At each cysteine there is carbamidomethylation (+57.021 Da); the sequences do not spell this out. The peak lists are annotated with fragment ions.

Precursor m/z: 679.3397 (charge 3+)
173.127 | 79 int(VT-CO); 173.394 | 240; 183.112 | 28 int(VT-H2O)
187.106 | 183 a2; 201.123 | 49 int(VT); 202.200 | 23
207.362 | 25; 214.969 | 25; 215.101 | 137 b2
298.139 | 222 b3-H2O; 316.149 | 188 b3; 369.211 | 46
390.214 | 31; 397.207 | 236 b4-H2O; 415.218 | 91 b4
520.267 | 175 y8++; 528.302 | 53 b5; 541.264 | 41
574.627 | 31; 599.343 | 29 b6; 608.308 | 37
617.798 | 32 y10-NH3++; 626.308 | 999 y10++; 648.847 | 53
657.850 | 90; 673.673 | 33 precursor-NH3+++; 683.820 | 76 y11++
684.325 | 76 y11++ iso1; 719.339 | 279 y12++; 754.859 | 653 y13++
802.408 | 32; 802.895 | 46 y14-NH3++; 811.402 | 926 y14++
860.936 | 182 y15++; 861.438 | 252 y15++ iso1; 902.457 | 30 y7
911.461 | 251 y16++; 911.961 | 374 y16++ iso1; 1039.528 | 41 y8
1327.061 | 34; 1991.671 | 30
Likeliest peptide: DVTVLAADPDHAQ[+0.9840]EIRER - highly likely
Modifications: deamidation on Q13
Monoisotopic mass: 2034.9970 Da
Precursor error: +0.1 ppm
Matched intensity: 89%
Bonds covered: 9 of 17
Source protein: NAD-dependent malic enzyme (FEAC_09470, A0A0D8FVD9)
Species: Ferrimicrobium acidiphilum
Neutral mass: 2034.997 Da
Stretches of unproven order: D1-V2, P9-D10, A12-R18

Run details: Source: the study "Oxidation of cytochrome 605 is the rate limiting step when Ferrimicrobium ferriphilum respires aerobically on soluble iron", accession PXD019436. Taxon: Ferrimicrobium acidiphilum DSM 19497. Sample conditions: run type: fraction series; strain: DSM 19497; material: cells; fraction: basic reverse phase fraction 03. Proteins were subjected to digestion with trypsin. Acquisition: HCD on Orbitrap Fusion.